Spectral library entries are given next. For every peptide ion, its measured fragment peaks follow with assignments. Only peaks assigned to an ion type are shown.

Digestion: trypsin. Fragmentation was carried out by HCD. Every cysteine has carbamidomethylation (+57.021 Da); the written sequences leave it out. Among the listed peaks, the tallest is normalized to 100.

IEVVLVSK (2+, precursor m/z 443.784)
147.113 13 y1
171.149 11 int(VV-CO)
185.165 10 int(VL-CO)
187.108 5 int(VS)
199.144 25 int(VV)
201.123 8 int(EV-CO)
211.107 2 int(EV-H2O)
213.159 17 int(VL)
215.139 100 a2
229.118 11 int(EV)
234.145 52 y2
243.134 72 b2
282.181 3 int(LVS-H2O)
300.192 5 int(LVS)
310.176 6 int(EVV-H2O)
312.228 51 int(VVL)
315.203 2 y3-H2O
328.186 26 int(EVV)
333.212 40 y3
342.204 10 b3
399.260 3 int(VLVS)
411.298 7 int(VVLV)
413.278 2 a4
441.270 26 b4
446.298 41 y4
545.365 37 y5
644.433 91 y6
755.469 6 y7-H2O
773.476 61 y7
Confidence: near certain

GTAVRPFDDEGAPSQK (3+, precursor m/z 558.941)
141.066 21 b2-H2O
147.113 20 y1
159.076 27 b2
212.103 27 b3-H2O
230.111 5 b3
230.131 16 y4++
257.160 11 y2-H2O
258.144 14 y2-NH3
275.171 12 y2
295.141 20 int(PSQ-H2O)
313.150 15 int(PSQ)
327.214 16 int(AVR)
362.203 16 y3
441.246 16 y4-H2O
459.255 100 y4
471.233 4 b9-H2O++
475.182 5 int(PFDD)
485.284 12 b5
530.295 11 y5
552.940 4 precursor-H2O+++
573.267 5 b11++
587.314 57 y6
673.821 11 y12++
698.349 4 y7-H2O
716.358 13 y7
723.352 24 y13++
723.855 32 y13++ M+1
749.869 5 y14-H2O++
750.367 14 y14-NH3++
758.871 40 y14++
831.389 10 y8
844.435 6 b8
941.438 5 b9-H2O
959.449 27 b9
1145.506 4 b11
Confidence: near certain

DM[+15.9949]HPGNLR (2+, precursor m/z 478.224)
175.118 2 y1
263.068 2 b2
269.122 2 int(PGN)
278.663 1 y5++
292.139 2 int(HPG)
336.129 11 b3-CH4SO
347.192 15 y6++
382.115 2 b3-H2O
382.206 2 int(PGNL)
400.126 2 b3
420.710 6 y7++
446.223 11 precursor-CH4SO++
459.265 5 y4
469.711 2 precursor-NH3++
539.290 5 y5-NH3
556.318 100 y5
693.371 11 y6
Confidence: near certain

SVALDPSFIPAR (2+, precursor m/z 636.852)
157.134 6 int(AL-CO)
159.113 30 a2
175.119 4 y1
185.092 3 int(PS)
185.129 7 int(AL)
187.108 30 b2
229.118 2 int(LD)
258.145 26 b3
300.155 10 int(ALD)
314.149 2 int(PSF-H2O)
326.180 5 y3-NH3
332.162 3 int(PSF)
343.207 12 y3
394.227 7 y7++
445.245 1 int(PSFI)
456.291 5 y4
486.257 2 b5
603.363 4 y5
690.392 8 y6
769.434 2 y7-H2O
770.426 3 y7-NH3
787.447 100 y7
902.472 16 y8
1015.561 6 y9
1086.594 9 y10
Confidence: near certain

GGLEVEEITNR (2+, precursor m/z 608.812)
143.118 6 int(GL-CO)
171.113 2 int(GL)
175.119 11 y1
187.144 62 int(IT-CO)
200.139 5 a3
201.123 9 int(EV-CO)
211.107 2 int(EV-H2O)
215.139 15 int(IT)
228.134 32 b3
229.118 7 int(EV)
243.134 15 int(LE)
259.093 2 int(EE)
272.135 3 y2-NH3
289.162 8 y2
329.184 10 a4
339.167 5 b4-H2O
357.176 30 b4
373.184 6 y3-NH3
390.209 28 y3
428.252 8 a5
456.245 2 b5
458.224 2 int(EITN)
503.293 32 y4
614.325 3 y5-H2O
615.314 2 y5-NH3
632.336 43 y5
743.374 8 y6-H2O
761.373 100 y6
843.427 3 y7-NH3
860.447 77 y7
971.473 12 y8-H2O
989.491 30 y8
Confidence: near certain

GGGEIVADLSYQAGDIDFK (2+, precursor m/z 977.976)
147.113 10 y1
172.071 15 b3
185.165 7 int(IV-CO)
187.072 42 int(GE)
213.159 7 int(IV)
243.133 10 int(EI)
244.093 19 int(GGE)
273.120 19 a4
283.104 14 b4-H2O
286.140 12 int(VAD)
292.130 7 int(YQ)
294.181 44 y2
300.155 19 int(GEI)
301.114 100 b4
357.176 9 int(GGEI)
372.151 15 int(QAGD)
379.163 7 int(SYQ)
386.203 49 a5
396.188 17 b5-H2O
399.224 10 int(GEIV)
409.209 27 y3
414.199 60 b5
450.201 6 int(SYQA)
495.258 12 b6-H2O
513.267 20 b6
522.294 34 y4
556.312 8 a7
584.306 11 b7
637.321 12 y5
681.326 6 b8-H2O
694.341 53 y6
699.330 13 b8
765.378 61 y7
875.425 7 y8-H2O
876.414 25 y8-NH3
893.436 21 y8
1056.501 37 y9
1143.531 65 y10
1256.616 36 y11
1354.625 7 y12-NH3
1371.644 47 y12
1442.682 83 y13
1541.751 46 y14
1542.755 50 y14 M+1
1654.826 6 y15
Confidence: near certain